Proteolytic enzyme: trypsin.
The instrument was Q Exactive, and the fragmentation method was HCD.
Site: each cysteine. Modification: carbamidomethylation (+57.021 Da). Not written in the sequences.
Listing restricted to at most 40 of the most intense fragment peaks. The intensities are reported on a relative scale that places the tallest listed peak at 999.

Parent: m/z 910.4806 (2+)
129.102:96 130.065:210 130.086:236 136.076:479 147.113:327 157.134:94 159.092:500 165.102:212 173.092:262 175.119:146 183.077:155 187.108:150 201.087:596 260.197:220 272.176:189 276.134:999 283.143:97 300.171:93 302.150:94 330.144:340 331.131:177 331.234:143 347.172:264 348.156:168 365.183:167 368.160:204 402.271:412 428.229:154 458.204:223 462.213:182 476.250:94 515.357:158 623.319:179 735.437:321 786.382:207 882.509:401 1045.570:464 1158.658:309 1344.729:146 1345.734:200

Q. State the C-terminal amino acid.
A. Lysine, symbol K.

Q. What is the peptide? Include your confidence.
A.
1. EAFQWLYFGYLAAIK: firm

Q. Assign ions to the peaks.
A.
129.102  y1-H2O
130.086  y1-NH3
136.076  Imm-Y
147.113  y1
159.092  Imm-W
173.092  a2
183.077  b2-H2O
201.087  b2
260.197  y2
272.176  int(WL-CO)
276.134  int(FQ)
300.171  int(WL)
330.144  b3-H2O
331.234  y3
347.172  int(AFQ)
348.156  b3
368.160  int(YFG)
402.271  y4
428.229  int(QWL)
458.204  b4-H2O
462.213  int(FQW)
515.357  y5
735.437  y7
882.509  y8
1045.570  y9
1158.658  y10
1344.729  y11
1345.734  y11 isotope

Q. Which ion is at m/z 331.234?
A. The peak at m/z 331.234 is the ion y3, which here means the last 3 residues (AIK), charge 1+.